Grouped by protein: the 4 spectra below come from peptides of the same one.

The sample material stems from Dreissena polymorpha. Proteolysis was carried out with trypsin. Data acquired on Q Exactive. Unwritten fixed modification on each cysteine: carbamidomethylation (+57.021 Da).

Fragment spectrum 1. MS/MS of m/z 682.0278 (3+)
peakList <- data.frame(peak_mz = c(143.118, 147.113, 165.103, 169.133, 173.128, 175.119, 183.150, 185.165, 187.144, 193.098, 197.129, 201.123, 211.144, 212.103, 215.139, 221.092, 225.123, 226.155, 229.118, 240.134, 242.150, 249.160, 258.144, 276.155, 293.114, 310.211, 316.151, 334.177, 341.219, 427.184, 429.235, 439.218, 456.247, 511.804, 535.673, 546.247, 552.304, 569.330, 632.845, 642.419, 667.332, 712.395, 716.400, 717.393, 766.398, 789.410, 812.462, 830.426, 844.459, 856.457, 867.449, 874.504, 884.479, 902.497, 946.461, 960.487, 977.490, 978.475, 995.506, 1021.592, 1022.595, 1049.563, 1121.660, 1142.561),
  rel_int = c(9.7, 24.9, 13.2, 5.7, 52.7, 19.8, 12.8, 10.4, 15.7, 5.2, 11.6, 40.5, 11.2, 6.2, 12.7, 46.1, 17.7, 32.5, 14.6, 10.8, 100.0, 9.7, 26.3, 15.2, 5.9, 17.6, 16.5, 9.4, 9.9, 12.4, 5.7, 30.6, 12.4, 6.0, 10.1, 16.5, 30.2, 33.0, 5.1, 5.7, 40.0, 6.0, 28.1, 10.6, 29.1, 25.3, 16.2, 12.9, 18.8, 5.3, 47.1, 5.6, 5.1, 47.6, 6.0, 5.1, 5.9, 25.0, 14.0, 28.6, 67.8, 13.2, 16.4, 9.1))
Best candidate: YGLPKTELFQTVDLYEK - high
Fragment assignments:
147.113	y1
276.155	y2
439.218	y3
552.304	y4
667.332	y5
766.398	y6
867.449	y7
995.506	y8
1142.561	y9
221.092	b2
334.177	b3
789.410	b7
902.497	b8
1049.563	b9
258.144	y2-H2O
977.490	y8-H2O
978.475	y8-NH3
884.479	b8-H2O
193.098	a2
874.504	a8
316.151	int TVD
429.235	int TVDL
456.247	int PKTE
569.330	int PKTEL
716.400	int PKTELF

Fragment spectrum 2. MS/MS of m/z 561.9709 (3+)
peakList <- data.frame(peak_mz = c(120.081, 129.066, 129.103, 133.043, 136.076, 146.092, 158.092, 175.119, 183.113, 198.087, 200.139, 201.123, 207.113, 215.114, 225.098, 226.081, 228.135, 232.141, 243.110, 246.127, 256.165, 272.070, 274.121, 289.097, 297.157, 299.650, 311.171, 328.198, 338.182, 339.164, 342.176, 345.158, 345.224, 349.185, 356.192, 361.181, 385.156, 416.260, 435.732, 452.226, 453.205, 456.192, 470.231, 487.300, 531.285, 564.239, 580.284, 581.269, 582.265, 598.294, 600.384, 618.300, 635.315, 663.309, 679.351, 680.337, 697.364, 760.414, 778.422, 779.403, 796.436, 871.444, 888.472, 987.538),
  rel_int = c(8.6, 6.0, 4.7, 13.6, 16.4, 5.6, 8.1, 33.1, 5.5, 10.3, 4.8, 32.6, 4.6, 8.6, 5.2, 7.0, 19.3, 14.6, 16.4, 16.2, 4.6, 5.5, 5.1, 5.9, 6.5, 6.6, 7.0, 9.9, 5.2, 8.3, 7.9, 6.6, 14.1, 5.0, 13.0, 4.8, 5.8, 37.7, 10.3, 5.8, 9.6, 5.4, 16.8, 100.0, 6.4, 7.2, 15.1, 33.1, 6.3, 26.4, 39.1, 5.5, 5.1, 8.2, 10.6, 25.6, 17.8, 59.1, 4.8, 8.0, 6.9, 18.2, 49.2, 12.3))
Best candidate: QNLNQVVQCIAALGR - high
Fragment assignments:
175.119	y1
232.141	y2
345.224	y3
416.260	y4
487.300	y5
600.384	y6
760.414	y7
888.472	y8
987.538	y9
778.422	y14²⁺
243.110	b2
356.192	b3
470.231	b4
598.294	b5
697.364	b6
796.436	b7
158.092	y1-NH3
871.444	y8-NH3
225.098	b2-H2O
226.081	b2-NH3
338.182	b3-H2O
339.164	b3-NH3
452.226	b4-H2O
453.205	b4-NH3
580.284	b5-H2O
581.269	b5-NH3
679.351	b6-H2O
680.337	b6-NH3
779.403	b7-NH3
215.114	a2
328.198	a3
200.139	int NL-CO
228.135	int NL
246.127	int CI-CO
256.165	int IAA
274.121	int CI
289.097	int QC
342.176	int NLN
345.158	int CIA
133.043	imm(C(cam))

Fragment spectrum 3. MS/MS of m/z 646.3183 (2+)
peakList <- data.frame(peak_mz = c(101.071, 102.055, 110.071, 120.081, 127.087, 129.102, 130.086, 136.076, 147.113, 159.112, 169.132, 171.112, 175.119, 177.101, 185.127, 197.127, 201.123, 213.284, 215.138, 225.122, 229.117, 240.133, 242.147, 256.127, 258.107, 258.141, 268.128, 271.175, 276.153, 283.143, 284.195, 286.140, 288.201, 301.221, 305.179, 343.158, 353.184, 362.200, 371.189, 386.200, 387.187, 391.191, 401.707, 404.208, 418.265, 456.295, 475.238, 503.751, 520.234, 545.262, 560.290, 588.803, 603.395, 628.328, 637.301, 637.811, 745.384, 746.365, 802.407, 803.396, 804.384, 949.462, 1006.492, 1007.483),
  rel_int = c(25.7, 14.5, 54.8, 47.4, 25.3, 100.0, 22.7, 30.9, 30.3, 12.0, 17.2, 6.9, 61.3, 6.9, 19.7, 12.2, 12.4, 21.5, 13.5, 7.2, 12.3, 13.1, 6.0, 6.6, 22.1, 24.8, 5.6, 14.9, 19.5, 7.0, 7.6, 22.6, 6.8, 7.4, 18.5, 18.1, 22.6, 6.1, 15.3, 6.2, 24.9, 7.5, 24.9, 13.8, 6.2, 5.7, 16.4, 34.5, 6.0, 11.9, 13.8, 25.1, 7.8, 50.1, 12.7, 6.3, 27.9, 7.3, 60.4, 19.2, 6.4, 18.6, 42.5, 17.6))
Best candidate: DGLGFGPKESER - high
Fragment assignments:
175.119	y1
391.191	y3
520.234	y4
745.384	y6
802.407	y7
401.707	y7²⁺
949.462	y8
475.238	y8²⁺
1006.492	y9
503.751	y9²⁺
560.290	y10²⁺
588.803	y11²⁺
286.140	b3
343.158	b4
268.128	b3-H2O
258.141	a3
637.301	precursor-H2O²⁺
637.811	precursor-NH3²⁺
102.055	imm(E)
120.081	imm(F)

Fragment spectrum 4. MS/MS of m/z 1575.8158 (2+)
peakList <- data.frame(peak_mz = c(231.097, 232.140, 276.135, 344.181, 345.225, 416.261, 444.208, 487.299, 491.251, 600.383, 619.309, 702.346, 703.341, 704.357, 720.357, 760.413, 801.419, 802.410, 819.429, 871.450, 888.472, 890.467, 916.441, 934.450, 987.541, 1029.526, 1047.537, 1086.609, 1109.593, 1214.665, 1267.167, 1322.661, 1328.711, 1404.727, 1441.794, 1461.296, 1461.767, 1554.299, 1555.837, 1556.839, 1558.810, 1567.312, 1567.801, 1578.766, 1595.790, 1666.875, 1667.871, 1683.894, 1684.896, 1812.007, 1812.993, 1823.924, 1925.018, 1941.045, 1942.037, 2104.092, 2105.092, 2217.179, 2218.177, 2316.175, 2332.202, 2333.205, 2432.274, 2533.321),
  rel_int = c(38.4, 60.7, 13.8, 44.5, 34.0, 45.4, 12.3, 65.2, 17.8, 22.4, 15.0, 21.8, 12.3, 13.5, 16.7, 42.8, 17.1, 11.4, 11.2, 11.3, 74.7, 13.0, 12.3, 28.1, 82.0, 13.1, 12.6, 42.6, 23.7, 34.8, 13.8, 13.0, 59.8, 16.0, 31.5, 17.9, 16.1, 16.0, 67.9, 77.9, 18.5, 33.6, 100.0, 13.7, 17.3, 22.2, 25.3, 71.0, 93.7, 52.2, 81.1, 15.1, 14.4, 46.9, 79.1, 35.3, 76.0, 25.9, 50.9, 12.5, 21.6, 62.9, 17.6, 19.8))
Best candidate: TELFQTVDLYEKQNLNQVVQCIAALGR - high
Fragment assignments:
232.140	y2
345.225	y3
416.261	y4
487.299	y5
600.383	y6
760.413	y7
888.472	y8
987.541	y9
1086.609	y10
1214.665	y11
1328.711	y12
1441.794	y13
1555.837	y14
1683.894	y15
1941.045	y17
2104.092	y18
2217.179	y19
2332.202	y20
231.097	b2
344.181	b3
491.251	b4
619.309	b5
720.357	b6
819.429	b7
934.450	b8
1047.537	b9
1595.790	b13
871.450	y8-NH3
1666.875	y15-NH3
702.346	b6-H2O
801.419	b7-H2O
916.441	b8-H2O
1029.526	b9-H2O
1578.766	b13-NH3
1567.801	a13
1567.312	precursor-NH3²⁺
276.135	int FQ
444.208	int QTVD
1556.839	y14 M+1
1667.871	y15-NH3 M+1
1684.896	y15 M+1
1942.037	y17 M+1
2105.092	y18 M+1
2218.177	y19 M+1

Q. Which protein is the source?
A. Transgelin (DPMN_050046, A0A9D4CG07).

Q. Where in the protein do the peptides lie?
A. YGLPKTELFQTVDLYEK (102-118), TELFQTVDLYEKQNLNQVVQCIAALGR (107-133), QNLNQVVQCIAALGR (119-133), DGLGFGPKESER (139-150).

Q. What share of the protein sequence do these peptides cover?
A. Residue count: 44 covered of 192 total (23%).